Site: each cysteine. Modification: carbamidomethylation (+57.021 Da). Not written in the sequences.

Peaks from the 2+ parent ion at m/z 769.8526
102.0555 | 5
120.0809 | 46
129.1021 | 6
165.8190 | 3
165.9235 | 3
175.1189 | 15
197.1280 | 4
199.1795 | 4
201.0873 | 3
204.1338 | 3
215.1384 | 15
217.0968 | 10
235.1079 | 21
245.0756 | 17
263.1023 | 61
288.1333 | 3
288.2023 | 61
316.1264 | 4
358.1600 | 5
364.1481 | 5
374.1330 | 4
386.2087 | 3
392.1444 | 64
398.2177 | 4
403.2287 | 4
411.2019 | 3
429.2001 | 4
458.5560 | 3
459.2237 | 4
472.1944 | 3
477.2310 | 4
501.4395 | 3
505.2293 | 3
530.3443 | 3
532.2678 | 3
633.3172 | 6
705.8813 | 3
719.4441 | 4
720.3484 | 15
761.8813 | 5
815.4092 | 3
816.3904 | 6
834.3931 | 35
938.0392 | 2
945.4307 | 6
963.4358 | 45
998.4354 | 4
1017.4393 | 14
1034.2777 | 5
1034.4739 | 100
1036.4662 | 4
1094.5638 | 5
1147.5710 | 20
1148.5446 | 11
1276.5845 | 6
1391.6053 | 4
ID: FDEIAENSTEDIR [firm, 99%]
Modifications: none | Molecular formula: C64H99N17O27 | Calculated monoisotopic mass: 1537.6896 Da | Error: +0.7 ppm | Bond coverage: 11 of 12 | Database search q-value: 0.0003 | Source protein: Aminopyrimidine aminohydrolase (tenA, A0AAP3YEJ8) | Protein positions: 179-191
Labelled peaks:
1034.47	y9
392.14	b3
263.10	b2
288.20	y2
120.08	immonium F
963.44	y8
834.39	y7
235.11	a2
1147.57	y10
245.08	internal-DE
175.12	y1
720.35	y6
1017.44	y9-NH3
945.43	y8-H2O
633.32	y5
816.39	y7-H2O
1276.58	y11
358.16	internal-DEI
364.15	a3
102.06	immonium E
429.20	internal-DEIA
374.13	b3-H2O
477.23	a4
403.23	y3
532.27	y4
386.21	y3-NH3
201.09	internal-AE
505.23	b4

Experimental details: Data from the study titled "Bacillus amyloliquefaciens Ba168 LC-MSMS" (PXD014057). The sample derives from Bacillus amyloliquefaciens. Digestion was done with trypsin. These spectra were measured on Q Exactive.